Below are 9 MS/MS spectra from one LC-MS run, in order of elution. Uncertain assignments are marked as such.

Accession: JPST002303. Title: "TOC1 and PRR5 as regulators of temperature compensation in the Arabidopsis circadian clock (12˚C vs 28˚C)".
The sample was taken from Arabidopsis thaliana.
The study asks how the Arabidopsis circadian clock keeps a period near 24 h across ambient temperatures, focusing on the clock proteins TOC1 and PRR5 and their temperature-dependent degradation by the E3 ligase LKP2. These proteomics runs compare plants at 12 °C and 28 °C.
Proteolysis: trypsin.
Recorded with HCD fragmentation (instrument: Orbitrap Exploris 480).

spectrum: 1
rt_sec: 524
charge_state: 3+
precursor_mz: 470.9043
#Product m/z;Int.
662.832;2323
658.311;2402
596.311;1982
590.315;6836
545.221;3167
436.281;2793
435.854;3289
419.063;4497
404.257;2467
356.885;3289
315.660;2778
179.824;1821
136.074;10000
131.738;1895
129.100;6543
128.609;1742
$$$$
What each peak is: 404.26: y3 +TKR, 590.32: y5 +GE, 545.22: b5, 658.31: b6 +I, 596.31: y10-NH3²⁺, 136.07: imm Y
Likeliest peptide: SDGREIYGETKR
Reliability: 90%
Elemental formula: C58H95N19O22; Theoretical neutral mass: 1409.6899 Da; Explained intensity: 46%; Order taken from the database: S1-E5, G8-E9, T10-R12

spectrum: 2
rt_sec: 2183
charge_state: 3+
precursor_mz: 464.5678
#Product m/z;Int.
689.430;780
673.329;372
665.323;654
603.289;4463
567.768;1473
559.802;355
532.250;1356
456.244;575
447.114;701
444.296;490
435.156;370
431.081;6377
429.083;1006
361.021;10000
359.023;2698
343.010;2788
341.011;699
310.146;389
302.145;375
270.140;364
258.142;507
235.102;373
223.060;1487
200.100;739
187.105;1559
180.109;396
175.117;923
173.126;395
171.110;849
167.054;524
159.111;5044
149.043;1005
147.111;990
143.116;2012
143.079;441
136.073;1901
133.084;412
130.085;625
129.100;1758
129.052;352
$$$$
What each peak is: 175.12: y1 +R, 444.30: y3 +LR, 532.25: y9²⁺, 567.77: y10²⁺ +A, 603.29: y11²⁺ +A, 187.11: b2 +SV, 258.14: b3 +A, 673.33: y5-NH3, 159.11: a2, 200.10: internal AAG
Likeliest peptide: SVAAGMNAMDLRR
Reliability: 90%
Elemental formula: C55H98N20O18S2; Theoretical neutral mass: 1390.6809 Da; Explained intensity: 29%; Order taken from the database: S1-V2, G5-D10, L11-R12

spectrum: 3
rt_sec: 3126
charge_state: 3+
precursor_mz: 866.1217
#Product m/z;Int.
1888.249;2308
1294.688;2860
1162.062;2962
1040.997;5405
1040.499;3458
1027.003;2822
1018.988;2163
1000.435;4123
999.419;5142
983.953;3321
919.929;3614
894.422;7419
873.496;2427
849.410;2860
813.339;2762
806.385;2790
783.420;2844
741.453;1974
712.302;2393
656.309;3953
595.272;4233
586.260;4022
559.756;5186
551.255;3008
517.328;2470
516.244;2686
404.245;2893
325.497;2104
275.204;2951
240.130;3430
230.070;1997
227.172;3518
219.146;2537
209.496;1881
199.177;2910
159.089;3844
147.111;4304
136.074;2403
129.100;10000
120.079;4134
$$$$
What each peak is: 147.11: y1 +K, 275.20: y2 +K, 404.25: y3 +E, 517.33: y4 +I, 873.50: y7 +DQL, 1294.69: y11, 783.42: y14²⁺ +SAI, 894.42: b8, 516.24: b9²⁺ +H, 559.76: b10²⁺ +S, 595.27: b11²⁺ +A, 919.93: b17²⁺, 983.95: b18²⁺ +Q, 1040.50: b19²⁺ +L, 129.10: y1-H2O, 586.26: b11-H2O²⁺, 136.07: imm Y, 1041.00: b19²⁺ 13C
Likeliest peptide: RYVSSATEHSAIGNHIDQLIEKK
Reliability: 99%
Elemental formula: C112H182N34O37; Theoretical neutral mass: 2595.3405 Da; Explained intensity: 52%; Order taken from the database: R1-E8, G13-I16

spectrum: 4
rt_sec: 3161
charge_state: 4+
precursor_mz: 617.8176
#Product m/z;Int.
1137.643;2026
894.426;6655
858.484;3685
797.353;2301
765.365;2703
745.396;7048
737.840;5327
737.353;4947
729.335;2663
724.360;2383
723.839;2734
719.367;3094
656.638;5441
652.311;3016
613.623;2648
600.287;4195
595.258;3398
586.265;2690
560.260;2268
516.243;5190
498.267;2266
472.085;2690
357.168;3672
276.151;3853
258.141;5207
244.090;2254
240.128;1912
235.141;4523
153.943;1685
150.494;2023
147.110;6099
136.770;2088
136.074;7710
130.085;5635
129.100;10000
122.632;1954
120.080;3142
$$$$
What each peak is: 147.11: y1 +K, 276.15: y2 +E, 745.40: y6, 858.48: y7 +I, 498.27: y8²⁺ +H, 719.37: y13²⁺, 765.37: b7, 894.43: b8 +E, 516.24: b9²⁺ +H, 737.35: b14²⁺, 613.62: b17³⁺ +HID, 129.10: y1-H2O, 130.09: y1-NH3, 258.14: y2-H2O, 586.27: b11-H2O²⁺, 797.35: b15-NH3²⁺, 244.09: internal DQ, 136.07: imm Y
Likeliest peptide: RYVSSATEHSAIGNHIDQLIEK
Reliability: 90%
Elemental formula: C106H170N32O36; Theoretical neutral mass: 2467.2455 Da; Explained intensity: 60%; Order taken from the database: R1-T7, S10-N14, Q18-I20

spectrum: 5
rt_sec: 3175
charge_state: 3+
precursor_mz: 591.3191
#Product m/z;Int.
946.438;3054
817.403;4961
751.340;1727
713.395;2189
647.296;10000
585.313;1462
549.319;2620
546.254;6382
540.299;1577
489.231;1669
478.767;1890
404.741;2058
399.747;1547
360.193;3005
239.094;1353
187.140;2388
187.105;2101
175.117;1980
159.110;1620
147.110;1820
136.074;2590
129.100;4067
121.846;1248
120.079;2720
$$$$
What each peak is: 175.12: y1 +R, 360.19: y3 +GQ, 489.23: y4 +E, 546.25: y5 +G, 647.30: y6 +T, 817.40: y8 +GL, 946.44: y9 +E, 713.40: b5, 404.74: b6-H2O²⁺
Likeliest peptide: WRLEKLEGLTGEGQR
Reliability: 90%
Elemental formula: C77H126N24O24; Theoretical neutral mass: 1770.9377 Da; Explained intensity: 53%; Order taken from the database: W1-K5, G8-L9, G13-Q14

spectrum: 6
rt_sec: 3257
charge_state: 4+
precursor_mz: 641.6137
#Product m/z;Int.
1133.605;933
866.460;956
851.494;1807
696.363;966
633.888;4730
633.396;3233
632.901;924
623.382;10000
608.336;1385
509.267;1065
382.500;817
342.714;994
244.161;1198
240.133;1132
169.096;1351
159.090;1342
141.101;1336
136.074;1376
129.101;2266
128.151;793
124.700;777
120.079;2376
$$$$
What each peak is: 244.16: y2 +PK, 851.49: y9, 696.36: b8, 866.46: b10 +VA, 129.10: y1-H2O
Likeliest peptide: LAKGPGGDVAPVAAPAPAATPAPTAAVPK
Reliability: 60%

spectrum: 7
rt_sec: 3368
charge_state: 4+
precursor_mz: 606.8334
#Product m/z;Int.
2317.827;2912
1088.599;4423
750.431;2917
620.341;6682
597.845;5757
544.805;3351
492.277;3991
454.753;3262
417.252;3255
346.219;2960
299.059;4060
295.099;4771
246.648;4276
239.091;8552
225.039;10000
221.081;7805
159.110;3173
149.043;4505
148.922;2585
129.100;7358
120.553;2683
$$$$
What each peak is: 417.25: y4, 1088.60: y10, 544.81: y10²⁺, 246.65: b4²⁺, 620.34: b5 +Q, 129.10: y1-H2O, 346.22: b3-H2O
Likeliest peptide: HILQQLQTM(ox)NIVDLDTKGGRK
Reliability: 60%

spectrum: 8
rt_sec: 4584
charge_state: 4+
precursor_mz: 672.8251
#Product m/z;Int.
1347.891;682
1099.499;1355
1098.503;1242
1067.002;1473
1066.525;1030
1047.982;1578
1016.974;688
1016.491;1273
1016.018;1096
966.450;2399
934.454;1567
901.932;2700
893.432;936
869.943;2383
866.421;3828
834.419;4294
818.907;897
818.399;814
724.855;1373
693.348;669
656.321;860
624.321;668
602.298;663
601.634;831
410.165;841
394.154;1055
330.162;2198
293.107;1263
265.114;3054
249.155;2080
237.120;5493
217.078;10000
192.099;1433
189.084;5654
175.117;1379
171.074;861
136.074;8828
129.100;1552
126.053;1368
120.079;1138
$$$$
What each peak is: 175.12: y1 +R, 656.32: y10²⁺, 724.86: y11²⁺ +H, 866.42: y13²⁺ +PW, 901.93: y14²⁺ +A, 601.63: y14³⁺, 966.45: y15²⁺ +E, 1047.98: y16²⁺ +Y, 1098.50: y17²⁺ +T, 217.08: b2 +SE, 330.16: b3 +I, 834.42: y13-CH4SO²⁺, 869.94: y14-CH4SO²⁺, 893.43: y14-NH3²⁺, 934.45: y15-CH4SO²⁺, 189.08: a2, 237.12: internal YT-CO, 265.11: internal YT, 293.11: internal YE, 394.15: internal TYE, 136.07: imm Y
Likeliest peptide: SEIYTYEAPWHIYAM(ox)NWSVRR
Reliability: 90%
Elemental formula: C124H174N32O34S; Theoretical neutral mass: 2687.2591 Da; Explained intensity: 75%; Source protein: WD repeat-containing protein LWD1 (LWD1, Q9LPV9); Species: Arabidopsis thaliana; Order taken from the database: S1-E2, P9-W10, I12-R20

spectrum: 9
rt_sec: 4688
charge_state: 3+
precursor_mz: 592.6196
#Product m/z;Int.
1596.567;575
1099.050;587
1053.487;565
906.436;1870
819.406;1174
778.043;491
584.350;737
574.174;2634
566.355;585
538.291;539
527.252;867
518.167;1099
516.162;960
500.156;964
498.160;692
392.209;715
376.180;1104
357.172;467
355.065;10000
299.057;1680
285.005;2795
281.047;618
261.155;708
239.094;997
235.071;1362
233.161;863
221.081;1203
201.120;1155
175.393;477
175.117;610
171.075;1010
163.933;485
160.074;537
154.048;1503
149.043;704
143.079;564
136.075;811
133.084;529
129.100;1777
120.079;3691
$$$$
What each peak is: 175.12: y1 +R, 538.29: y4 +SYL, 819.41: y7 +GSH, 906.44: y8 +S, 527.25: y9²⁺ +F, 235.07: b2 +SM(ox), 171.08: b2-CH4SO, 376.18: internal FLD, 120.08: imm F, 136.08: imm Y
Likeliest peptide: SM(ox)FLDLFSGSHSYLR
Reliability: 90%
Elemental formula: C80H118N20O24S; Theoretical neutral mass: 1774.8349 Da; Explained intensity: 26%; Order taken from the database: S1-M2, F3-L6, G9-H11, S12-L14